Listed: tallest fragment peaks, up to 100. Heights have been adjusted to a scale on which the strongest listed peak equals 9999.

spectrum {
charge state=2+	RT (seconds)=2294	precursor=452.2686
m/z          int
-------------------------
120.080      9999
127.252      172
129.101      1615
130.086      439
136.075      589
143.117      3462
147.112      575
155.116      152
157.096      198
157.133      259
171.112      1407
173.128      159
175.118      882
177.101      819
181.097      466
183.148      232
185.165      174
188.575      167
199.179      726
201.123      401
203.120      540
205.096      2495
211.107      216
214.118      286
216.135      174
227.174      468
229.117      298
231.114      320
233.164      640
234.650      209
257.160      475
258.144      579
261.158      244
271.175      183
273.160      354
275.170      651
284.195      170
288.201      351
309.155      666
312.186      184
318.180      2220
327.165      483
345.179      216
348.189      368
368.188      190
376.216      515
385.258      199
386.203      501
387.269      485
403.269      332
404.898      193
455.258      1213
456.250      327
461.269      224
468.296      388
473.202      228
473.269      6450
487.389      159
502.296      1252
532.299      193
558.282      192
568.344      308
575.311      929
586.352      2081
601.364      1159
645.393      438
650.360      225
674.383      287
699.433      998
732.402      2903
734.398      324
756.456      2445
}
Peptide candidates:
  FGLLPTQK (99%)
Mods: none
Chemical formula: C43H70N10O11
Calculated mass: 902.5226 Da
Intensity explained: 68%
Protein: Putative H/ACA ribonucleoprotein complex subunit 3 (nola-3, Q9XVR8)
Position in protein: 52-59
Species: Caenorhabditis elegans
Precursor neutral mass: 902.523 Da
Order taken from the database: none
Peak labels: 120.080 (imm(F)), 129.101 (y1-H2O), 130.086 (y1-NH3), 143.117 (int GL-CO), 147.112 (y1), 171.112 (int GL), 177.101 (a2), 199.179 (int LL-CO), 205.096 (b2), 227.174 (int LL), 257.160 (y2-H2O), 258.144 (y2-NH3), 275.170 (y2), 284.195 (int GLL), 309.155 (int PTQ-H2O), 318.180 (b3), 327.165 (int PTQ), 376.216 (y3), 455.258 (y4-H2O), 473.269 (y4), 568.344 (y5-H2O), 586.352 (y5), 699.433 (y6), 756.456 (y7)

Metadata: The sample material stems from Caenorhabditis elegans. Sample conditions: material: embryos; treatment: heat stress (26 °C); extract: GFP-Trap immunoprecipitation. Cleaved with trypsin. The instrument in this experiment was Orbitrap Exploris 480; ions were fragmented by HCD.